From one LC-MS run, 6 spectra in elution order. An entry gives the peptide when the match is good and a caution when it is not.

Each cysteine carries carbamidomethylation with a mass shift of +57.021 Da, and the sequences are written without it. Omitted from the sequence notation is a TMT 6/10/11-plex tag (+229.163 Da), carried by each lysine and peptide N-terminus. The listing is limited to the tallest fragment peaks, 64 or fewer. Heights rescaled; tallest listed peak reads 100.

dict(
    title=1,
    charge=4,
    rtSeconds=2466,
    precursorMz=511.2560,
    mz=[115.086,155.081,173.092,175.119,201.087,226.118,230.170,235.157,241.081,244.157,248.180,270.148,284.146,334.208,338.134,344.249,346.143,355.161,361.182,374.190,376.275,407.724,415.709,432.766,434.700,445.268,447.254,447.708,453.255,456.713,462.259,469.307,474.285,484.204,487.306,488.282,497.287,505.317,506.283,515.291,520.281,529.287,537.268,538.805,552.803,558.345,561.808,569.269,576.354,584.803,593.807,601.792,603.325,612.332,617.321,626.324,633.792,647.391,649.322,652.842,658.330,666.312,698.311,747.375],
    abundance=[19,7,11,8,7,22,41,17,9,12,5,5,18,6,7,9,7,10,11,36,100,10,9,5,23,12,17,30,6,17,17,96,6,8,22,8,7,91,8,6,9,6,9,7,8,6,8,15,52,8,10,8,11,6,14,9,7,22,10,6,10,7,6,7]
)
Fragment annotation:
376.275  y1 +K
505.317  y2 +E
576.354  y3 +A
647.391  y4 +A
284.146  b2++ +RT[Phospho]
456.713  b5++ +PTM[Oxidation]
569.269  b7++ +PQ
633.792  b8++ +E
698.311  b9++ +E
487.306  y2-H2O
244.157  y2-H2O++
558.345  y3-H2O
469.307  b2-H3PO4
235.157  b2-H3PO4++
747.375  b4-H2O
334.208  b4-H3PO4++
374.190  b4-H2O++
407.724  b5-H3PO4++
447.708  b5-H2O++
520.281  b7-H3PO4++
584.803  b8-H3PO4++
649.322  b9-H3PO4++
173.092  internal EA-CO
201.087  internal EA
226.118  internal PQ
346.143  internal PTM[Oxidation]
355.161  internal PQE
484.204  internal PQEE
230.170  cleaved tag
Candidates, best first:
1. RT[Phospho]PTM[Oxidation]PQEEAAEK (firm)
Monoisotopic mass: 2040.9957 Da; Explained intensity: 69%; Backbone bonds with an ion: 8 of 12; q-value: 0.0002; Taxon: Homo sapiens

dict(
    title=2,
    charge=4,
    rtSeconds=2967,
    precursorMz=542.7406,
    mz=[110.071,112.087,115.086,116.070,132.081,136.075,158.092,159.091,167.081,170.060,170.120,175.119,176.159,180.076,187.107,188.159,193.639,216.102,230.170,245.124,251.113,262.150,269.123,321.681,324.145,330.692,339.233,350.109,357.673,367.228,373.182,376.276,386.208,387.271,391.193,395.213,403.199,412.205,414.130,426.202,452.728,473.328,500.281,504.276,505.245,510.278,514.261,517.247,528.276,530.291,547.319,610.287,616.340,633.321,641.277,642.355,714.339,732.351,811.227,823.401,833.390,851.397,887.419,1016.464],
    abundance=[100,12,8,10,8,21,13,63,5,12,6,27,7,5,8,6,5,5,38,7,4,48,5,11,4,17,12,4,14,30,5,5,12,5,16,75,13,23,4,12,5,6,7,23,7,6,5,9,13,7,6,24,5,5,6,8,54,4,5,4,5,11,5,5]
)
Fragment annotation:
175.119  y1 +R
262.150  y2 +S
391.193  y3 +E
504.276  y4 +L
330.692  y5++ +R
395.213  y6++ +E
452.728  y7++ +D
517.247  y8++ +E
610.287  y9++ +W
367.228  b1 +H
530.291  b2 +Y
158.092  y1-NH3
245.124  y2-NH3
373.182  y3-H2O
386.208  y6-H2O++
887.419  y7-NH3
1016.464  y8-NH3
714.339  b4-H3PO4
357.673  b4-H3PO4++
851.397  b5-H3PO4
426.202  b5-H3PO4++
641.277  b8-H3PO4++
339.233  a1
324.145  internal HW
514.261  internal DERL
528.276  internal ERLE
110.071  imm. H
112.087  imm. R-NH3
136.075  imm. Y
159.091  imm. W
230.170  cleaved tag
Candidates, best first:
1. HYS[Phospho]DHWEDERLESR (firm)
Monoisotopic mass: 2166.9323 Da; Explained intensity: 75%; Backbone bonds with an ion: 11 of 13; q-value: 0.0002; Taxon: Homo sapiens

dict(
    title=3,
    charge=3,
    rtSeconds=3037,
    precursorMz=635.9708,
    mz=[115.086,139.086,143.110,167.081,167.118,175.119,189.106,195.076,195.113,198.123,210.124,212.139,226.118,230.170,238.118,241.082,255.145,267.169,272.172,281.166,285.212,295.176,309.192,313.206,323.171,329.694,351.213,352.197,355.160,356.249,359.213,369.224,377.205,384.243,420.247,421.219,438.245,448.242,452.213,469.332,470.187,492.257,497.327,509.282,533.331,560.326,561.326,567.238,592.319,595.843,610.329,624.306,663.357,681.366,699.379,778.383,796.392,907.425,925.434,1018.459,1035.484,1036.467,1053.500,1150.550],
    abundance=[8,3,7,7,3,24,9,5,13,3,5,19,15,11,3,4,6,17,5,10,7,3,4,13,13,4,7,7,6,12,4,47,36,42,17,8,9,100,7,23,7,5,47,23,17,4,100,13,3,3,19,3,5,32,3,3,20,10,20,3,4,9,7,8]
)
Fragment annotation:
175.119  y1 +R
272.172  y2 +P
369.224  y3 +P
377.205  b1 +M[Oxidation]
448.242  b2 +A
561.326  b3 +L
255.145  y2-NH3
351.213  y3-H2O
352.197  y3-NH3
438.245  y4-H3PO4
509.282  y5-H3PO4
610.329  y6-H3PO4
681.366  y7-H3PO4
796.392  y8-H3PO4
925.434  y9-H3PO4
1053.500  y10-H3PO4
567.238  y10-H2O++
1150.550  y11-H3PO4
624.306  y12-H3PO4++
384.243  b2-CH4SO
497.327  b3-CH4SO
420.247  a2
533.331  a3
167.118  internal PP-CO
195.113  internal PP
198.123  internal PQ-CO
226.118  internal PQ
323.171  internal PPQ
355.160  internal PQE
452.213  internal PPQE
470.187  internal PQED
230.170  cleaved tag
Candidates, best first:
1. M[Oxidation]ALPPQEDATAS[Phospho]PPR (good)
Monoisotopic mass: 1904.8906 Da; Explained intensity: 75%; Backbone bonds with an ion: 6 of 14; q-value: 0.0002; Taxon: Homo sapiens

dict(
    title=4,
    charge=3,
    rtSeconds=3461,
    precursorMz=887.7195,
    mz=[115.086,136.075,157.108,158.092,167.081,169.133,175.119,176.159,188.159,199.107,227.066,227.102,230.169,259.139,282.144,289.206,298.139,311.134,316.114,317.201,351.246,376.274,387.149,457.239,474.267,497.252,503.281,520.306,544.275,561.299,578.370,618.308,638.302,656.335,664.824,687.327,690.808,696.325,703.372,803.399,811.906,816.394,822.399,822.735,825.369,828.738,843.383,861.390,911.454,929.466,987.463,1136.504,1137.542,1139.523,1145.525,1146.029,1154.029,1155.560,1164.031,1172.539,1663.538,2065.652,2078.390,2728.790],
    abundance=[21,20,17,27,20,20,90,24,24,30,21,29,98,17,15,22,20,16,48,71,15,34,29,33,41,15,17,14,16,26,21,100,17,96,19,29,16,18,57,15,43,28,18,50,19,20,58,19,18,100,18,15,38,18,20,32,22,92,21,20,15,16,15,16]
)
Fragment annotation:
175.119  y1 +R
474.267  y4 +PTT
561.299  y5 +S
703.372  y7 +AA
929.466  y9 +PE
1155.560  y11 +PE
656.335  y12++ +R
811.906  y15++ +PVD
317.201  b1 +S
503.281  b2 +W
618.308  b3 +D
157.108  y1-H2O
158.092  y1-NH3
259.139  y2-NH3
457.239  y4-NH3
544.275  y5-NH3
911.454  y9-H2O
1137.542  y11-H2O
803.399  y15-NH3++
687.327  b4-H3PO4
289.206  a1
199.107  internal PT
227.102  internal PE
298.139  internal PEA
230.169  cleaved tag
Candidates, best first:
1. SWDS[Phospho]SS[Phospho]PVDRPEPEAASPTTR (tentative)
2. SWDSS[Phospho]S[Phospho]PVDRPEPEAASPTTR (speculative)
3. SWDS[Phospho]S[Phospho]SPVDRPEPEAASPTTR (speculative)
Too few site-determining ions to place the modification firmly.
Taxon: Homo sapiens

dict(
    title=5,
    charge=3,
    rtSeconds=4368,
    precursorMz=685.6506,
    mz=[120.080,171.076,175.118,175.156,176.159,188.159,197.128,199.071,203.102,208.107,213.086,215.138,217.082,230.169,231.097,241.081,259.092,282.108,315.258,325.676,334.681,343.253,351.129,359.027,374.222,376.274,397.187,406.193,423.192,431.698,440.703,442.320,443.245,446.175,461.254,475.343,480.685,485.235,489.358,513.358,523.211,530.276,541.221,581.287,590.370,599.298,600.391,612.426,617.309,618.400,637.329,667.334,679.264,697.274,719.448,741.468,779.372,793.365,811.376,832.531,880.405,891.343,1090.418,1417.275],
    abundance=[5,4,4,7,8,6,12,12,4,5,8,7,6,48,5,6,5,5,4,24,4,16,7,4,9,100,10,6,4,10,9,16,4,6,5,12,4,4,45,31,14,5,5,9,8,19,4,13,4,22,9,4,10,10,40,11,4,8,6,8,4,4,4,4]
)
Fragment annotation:
376.274  y1 +K
489.358  y2 +L
618.400  y3 +E
719.448  y4 +T
832.531  y5 +I
374.222  b2 +SG
461.254  b3 +S
600.391  y3-H2O
443.245  b3-H2O
530.276  b4-H2O
617.309  b5-H3PO4
697.274  b5-H2O
230.169  cleaved tag
Candidates, best first:
1. SGSSS[Phospho]PDS[Phospho]EITELK (speculative)
2. SGSS[Phospho]S[Phospho]PDSEITELK (speculative)
3. SGSS[Phospho]SPDS[Phospho]EITELK (speculative)
4. SGS[Phospho]SSPDS[Phospho]EITELK (speculative)
Too few site-determining ions to place the modification firmly.
Taxon: Homo sapiens

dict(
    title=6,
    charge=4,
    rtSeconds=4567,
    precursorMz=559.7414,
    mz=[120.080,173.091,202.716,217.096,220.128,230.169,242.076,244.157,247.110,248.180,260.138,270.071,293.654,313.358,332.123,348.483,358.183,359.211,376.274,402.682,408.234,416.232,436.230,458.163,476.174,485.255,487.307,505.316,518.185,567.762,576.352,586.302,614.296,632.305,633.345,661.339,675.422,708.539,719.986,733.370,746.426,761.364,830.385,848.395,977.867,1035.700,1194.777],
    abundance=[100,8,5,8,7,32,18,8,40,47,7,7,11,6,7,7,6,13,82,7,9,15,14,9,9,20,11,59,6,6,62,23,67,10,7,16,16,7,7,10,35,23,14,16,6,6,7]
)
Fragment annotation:
376.274  y1 +K
505.316  y2 +E
576.352  y3 +A
675.422  y4 +V
359.211  b1 +E
416.232  b2 +G
487.307  y2-H2O
244.157  y2-H2O++
485.255  b3-H3PO4
614.296  b4-H3PO4
761.364  b5-H3PO4
848.395  b6-H3PO4
120.080  imm. F
230.169  cleaved tag
Candidates, best first:
1. EGS[Phospho]EFSFS[Phospho]DGEVAEK (tentative)
2. EGSEFS[Phospho]FS[Phospho]DGEVAEK (tentative)
Too few site-determining ions to place the modification firmly.
Taxon: Homo sapiens

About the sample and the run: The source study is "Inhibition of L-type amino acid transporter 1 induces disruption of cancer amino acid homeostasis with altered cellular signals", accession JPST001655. Source species: Homo sapiens. Phosphoproteomics of three human biliary tract cancer cell lines treated briefly with the LAT1 inhibitor JPH203 versus untreated controls. Cells were treated for 15 or 30 minutes to find immediate phosphorylation signaling changes. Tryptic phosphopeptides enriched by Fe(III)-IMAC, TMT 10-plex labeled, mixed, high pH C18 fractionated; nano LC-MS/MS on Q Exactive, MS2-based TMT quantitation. The sample: material: biliary tract cancer cells; strain: KKU-100; time: 30 min; extract: Fe(III)-IMAC phosphopeptide enrichment. Enzyme: trypsin. Data were collected on Q Exactive.